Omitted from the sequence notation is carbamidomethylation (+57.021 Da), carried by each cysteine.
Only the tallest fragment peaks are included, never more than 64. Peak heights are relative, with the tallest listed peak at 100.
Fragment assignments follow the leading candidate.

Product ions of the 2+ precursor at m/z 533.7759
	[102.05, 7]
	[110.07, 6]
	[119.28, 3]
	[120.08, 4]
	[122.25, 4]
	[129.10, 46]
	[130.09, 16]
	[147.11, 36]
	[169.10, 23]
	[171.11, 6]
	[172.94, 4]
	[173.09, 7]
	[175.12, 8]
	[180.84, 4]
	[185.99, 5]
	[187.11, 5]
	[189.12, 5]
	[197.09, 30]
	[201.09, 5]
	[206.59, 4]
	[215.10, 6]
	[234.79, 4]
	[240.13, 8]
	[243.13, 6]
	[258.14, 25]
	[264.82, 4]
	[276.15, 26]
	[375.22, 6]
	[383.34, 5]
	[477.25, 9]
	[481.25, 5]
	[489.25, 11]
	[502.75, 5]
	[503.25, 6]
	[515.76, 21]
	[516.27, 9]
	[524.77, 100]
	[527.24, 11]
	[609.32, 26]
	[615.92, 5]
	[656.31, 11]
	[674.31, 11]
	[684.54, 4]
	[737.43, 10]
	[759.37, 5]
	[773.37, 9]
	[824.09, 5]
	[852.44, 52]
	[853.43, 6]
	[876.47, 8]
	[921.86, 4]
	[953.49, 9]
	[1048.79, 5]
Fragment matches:
147.11: y1
276.15: y2
375.22: y3
609.32: y5
852.44: y7
953.49: y8
477.25: y8²⁺
215.10: b2
129.10: y1-H2O
130.09: y1-NH3
258.14: y2-H2O
197.09: b2-H2O
527.24: b5-H2O
674.31: b6-H2O
773.37: b7-H2O
187.11: a2
524.77: precursor-H2O²⁺
102.05: immonium E
120.08: immonium F
Peptide matches:
1. [+42.0106]-ATDKSFVEK [99%]
Modifications: acetylation on the N-terminus
Precursor mass error: +2.8 ppm
Share of listed intensity explained: 65%
Bonds covered: 6 of 8
Observed mass: 1065.537 Da
Residues the ladder does not order: D3-K4, S5-F6

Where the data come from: The biological source of the sample is Homo sapiens. The peptides result from digestion with trypsin. Tandem mass spectra were obtained by HCD.